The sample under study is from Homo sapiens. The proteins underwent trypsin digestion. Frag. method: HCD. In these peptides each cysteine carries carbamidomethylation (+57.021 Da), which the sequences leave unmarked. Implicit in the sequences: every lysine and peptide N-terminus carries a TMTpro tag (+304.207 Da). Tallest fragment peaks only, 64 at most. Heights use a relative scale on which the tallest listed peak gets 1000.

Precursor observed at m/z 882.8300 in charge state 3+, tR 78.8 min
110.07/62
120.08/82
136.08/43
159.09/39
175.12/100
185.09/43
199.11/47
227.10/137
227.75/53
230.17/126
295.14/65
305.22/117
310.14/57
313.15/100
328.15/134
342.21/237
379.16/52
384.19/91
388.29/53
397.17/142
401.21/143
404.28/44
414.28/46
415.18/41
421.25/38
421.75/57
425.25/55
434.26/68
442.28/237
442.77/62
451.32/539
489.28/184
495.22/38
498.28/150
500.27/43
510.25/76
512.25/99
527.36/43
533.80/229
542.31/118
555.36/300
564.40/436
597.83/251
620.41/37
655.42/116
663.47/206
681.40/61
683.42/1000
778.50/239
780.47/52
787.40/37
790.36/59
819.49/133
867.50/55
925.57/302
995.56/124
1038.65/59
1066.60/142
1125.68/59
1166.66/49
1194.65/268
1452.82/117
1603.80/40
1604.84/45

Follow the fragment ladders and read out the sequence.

With m/z 882.8300 and charge 3+, the precursor has a neutral mass of 2645.468 Da.

y series, C-terminal end first, starting from the mass of water plus a proton (19.018):
y1 451.32: +432.30 = K(+304.21)
y2 564.40: +113.08 = L/I
y3 663.47: +99.07 = V
y4 778.50: +115.03 = D
y5 925.57: +147.07 = F
y6 1038.65: +113.08 = L/I
y7 1125.68: +87.03 = S
y? 1452.82: +327.14 = a gap, left open
Last y ion to whole peptide (MH+): 1193.66 = a gap, left open

Starting from a proton (1.007), the b series reads from the N-terminus:
b1 442.28: +441.27 = H with the terminal +304.21
b2 555.36: +113.08 = L/I
b3 683.42: +128.06 = Q
b4 780.47: +97.05 = P
b5 867.50: +87.03 = S
b6 995.56: +128.06 = Q
b7 1066.60: +71.04 = A
b8 1194.65: +128.05 = Q

From these steps alone: HLQPSQAQ{327.14}SLFDVLK. Read L as L or I.

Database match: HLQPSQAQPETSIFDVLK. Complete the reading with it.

The gap of 327.14 is PET, calculated 327.143.
The peptide's calculated mass is 2645.467 Da.

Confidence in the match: near certain
Matched peaks:
ion	m/z
immonium H	110.07
immonium F	120.08
internal PS	185.09
internal PE-CO	199.11
internal PE	227.10
internal QPS-H2O	295.14
cleaved tag	305.22
internal PET-H2O	310.14
internal QPS	313.15
internal PET	328.15
b3++	342.21
internal PSQA	384.19
a1	414.28
internal PETS	415.18
b5-H2O++	425.25
b5++	434.26
b1	442.28
y1	451.32
b6-H2O++	489.28
b6++	498.28
internal PSQAQ	512.25
a2	527.36
b7++	533.80
b2	555.36
y2	564.40
b8++	597.83
a3	655.42
y3	663.47
b3	683.42
y4	778.50
b4	780.47
b5	867.50
y5	925.57
b6	995.56
y6	1038.65
b7	1066.60
y7	1125.68
a8	1166.66
b8	1194.65
y10	1452.82